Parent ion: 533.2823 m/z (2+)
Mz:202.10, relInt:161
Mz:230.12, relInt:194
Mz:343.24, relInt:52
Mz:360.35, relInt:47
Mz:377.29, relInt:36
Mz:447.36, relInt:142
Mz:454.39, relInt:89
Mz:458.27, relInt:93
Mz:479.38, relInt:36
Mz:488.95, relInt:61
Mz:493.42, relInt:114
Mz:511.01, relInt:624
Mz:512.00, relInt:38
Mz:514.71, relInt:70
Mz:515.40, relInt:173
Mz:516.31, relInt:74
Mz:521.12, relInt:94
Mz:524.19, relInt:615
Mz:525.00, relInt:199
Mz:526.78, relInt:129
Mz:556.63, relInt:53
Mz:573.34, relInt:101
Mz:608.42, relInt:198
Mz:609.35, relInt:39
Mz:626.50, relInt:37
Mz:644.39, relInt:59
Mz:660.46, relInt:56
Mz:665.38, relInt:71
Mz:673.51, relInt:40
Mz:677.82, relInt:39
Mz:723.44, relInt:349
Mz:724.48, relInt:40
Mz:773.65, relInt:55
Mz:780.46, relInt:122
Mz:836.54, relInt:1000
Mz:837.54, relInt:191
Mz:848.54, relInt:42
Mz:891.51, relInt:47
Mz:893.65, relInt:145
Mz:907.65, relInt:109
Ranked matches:
- [Carbamidomethyl]-TALDDAFKK, probability 80%
Precursor neutral mass: 1064.550 Da
Fragment ions: 202.10 = a2 | 230.12 = b2 | 343.24 = b3 | 454.39 = y8²⁺ | 458.27 = b4 | 493.42 = y4 | 524.19 = prec-H2O²⁺ | 573.34 = b5 | 608.42 = y5 | 609.35 = y5 M+1 | 626.50 = b6-H2O | 644.39 = b6 | 723.44 = y6 | 724.48 = y6 M+1 | 836.54 = y7 | 837.54 = y7 M+1 | 891.51 = a8 | 907.65 = y8

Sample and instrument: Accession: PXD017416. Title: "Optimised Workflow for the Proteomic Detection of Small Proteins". Organism(s): Bacillus subtilis subsp. subtilis str. 168. Conditions of this sample: strain: 168 trp+; material: cells; extract: trypsin digest; method: LTQ Orbitrap Elite, CID. Proteins were digested with trypsin. Note that fragmentation was by CID. Fragment masses are of low resolution, good to about 0.5 m/z.